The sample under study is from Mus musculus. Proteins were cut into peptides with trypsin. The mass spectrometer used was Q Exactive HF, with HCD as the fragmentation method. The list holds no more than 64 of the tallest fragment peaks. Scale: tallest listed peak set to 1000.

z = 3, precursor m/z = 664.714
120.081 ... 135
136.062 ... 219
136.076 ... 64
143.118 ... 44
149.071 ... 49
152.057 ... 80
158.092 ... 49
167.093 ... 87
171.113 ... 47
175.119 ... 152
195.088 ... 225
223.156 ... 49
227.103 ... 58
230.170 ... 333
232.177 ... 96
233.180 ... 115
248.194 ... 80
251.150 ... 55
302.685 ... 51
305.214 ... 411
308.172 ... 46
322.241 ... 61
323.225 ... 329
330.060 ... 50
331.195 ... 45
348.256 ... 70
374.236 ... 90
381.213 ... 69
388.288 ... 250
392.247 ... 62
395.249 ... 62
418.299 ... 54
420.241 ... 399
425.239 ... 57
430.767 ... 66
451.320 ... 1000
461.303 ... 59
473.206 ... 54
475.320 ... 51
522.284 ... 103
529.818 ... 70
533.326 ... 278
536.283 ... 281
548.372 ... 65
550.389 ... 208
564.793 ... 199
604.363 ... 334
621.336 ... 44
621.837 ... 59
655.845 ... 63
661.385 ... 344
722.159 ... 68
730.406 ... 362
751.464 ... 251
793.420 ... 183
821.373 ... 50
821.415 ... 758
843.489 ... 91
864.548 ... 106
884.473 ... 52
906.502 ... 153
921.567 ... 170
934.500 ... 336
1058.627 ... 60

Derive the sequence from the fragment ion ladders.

Converting the precursor at m/z 664.714 (3+) to neutral mass gives 1991.120 Da.

y ions, from the C-terminus, starting at water plus a proton (19.018):
y1 451.320: +432.302 = K(+304.21)
y2 550.389: +99.069 = V
y4 751.464: +201.075 = a gap, perhaps N + S
y5 864.548: +113.084 = L/I
y6 921.567: +57.019 = G
y7 1058.627: +137.060 = H
Gap from the last y ion to MH+: 933.50 = an open gap

Reading the b ions from the N-terminus, with a proton (1.007) as the start:
b1 420.241: +419.234 = D with the terminal +304.21
b2 533.326: +113.085 = L/I
b3 604.363: +71.037 = A
b4 661.385: +57.022 = G
b5 821.415: +160.030 = C(+57.02)
b6 934.500: +113.085 = L/I

These steps get as far as (tmtpro)-DLAGC(cam)LHGL[201.075]VK(tmtpro), leaving the gaps open. L stands for leucine or isoleucine, which have the same mass.

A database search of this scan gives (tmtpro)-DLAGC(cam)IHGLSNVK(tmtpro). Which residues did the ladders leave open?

The gap of 201.075 is SN, calculated 201.075.
Calculated mass 1991.112 Da; observed 1991.120 Da.

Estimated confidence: near certain
Identified fragments:
internal GL-CO: 143.118
internal HG-CO: 167.093
internal GL: 171.113
internal HG: 195.088
internal IH-CO: 223.156
internal IH: 251.150
intact tag: 305.214
internal IHG: 308.172
a1: 392.247
b1: 420.241
y1: 451.320
y7++: 529.818
b2: 533.326
b7++: 536.283
y2: 550.389
b8++: 564.793
b3: 604.363
b9++: 621.336
b9++ M+1: 621.837
b10-H2O++: 655.845
b4: 661.385
y11++: 730.406
y4: 751.464
a5: 793.420
b5: 821.415
y5: 864.548
a6: 906.502
y6: 921.567
b6: 934.500
y7: 1058.627